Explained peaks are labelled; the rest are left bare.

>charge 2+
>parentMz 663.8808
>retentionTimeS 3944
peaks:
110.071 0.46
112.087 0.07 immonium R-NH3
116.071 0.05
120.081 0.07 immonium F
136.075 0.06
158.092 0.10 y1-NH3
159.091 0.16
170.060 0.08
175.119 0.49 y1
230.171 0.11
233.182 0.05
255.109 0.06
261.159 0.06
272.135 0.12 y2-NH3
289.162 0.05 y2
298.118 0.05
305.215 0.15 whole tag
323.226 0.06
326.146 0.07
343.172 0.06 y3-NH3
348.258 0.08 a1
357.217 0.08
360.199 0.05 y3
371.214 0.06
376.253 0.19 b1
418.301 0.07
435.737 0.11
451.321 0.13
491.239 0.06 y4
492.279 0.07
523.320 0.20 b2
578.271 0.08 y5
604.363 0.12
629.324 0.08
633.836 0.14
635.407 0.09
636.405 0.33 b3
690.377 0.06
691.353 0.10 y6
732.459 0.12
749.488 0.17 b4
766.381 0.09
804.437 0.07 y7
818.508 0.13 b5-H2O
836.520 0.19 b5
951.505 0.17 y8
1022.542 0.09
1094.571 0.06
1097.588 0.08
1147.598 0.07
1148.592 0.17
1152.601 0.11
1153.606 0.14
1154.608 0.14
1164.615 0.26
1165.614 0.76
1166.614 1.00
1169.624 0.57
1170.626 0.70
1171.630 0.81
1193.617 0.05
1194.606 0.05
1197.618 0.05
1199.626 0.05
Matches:
1. (+304.21)-AFLLSMANR	very high, 99%
Chemical formula: C53[13C]7H100N14[15N]2O15S | Explained intensity: 28% | Backbone bonds with an ion: 8 of 8 | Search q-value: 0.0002 | Organism: Homo sapiens | Neutral mass: 1325.747 Da | Order taken from the database: none

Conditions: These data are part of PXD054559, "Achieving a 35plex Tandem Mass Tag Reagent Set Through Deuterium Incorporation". The sample was prepared from Homo sapiens. Sample conditions: material: cells. The peptides result from digestion with trypsin. Fragmentation was done with HCD.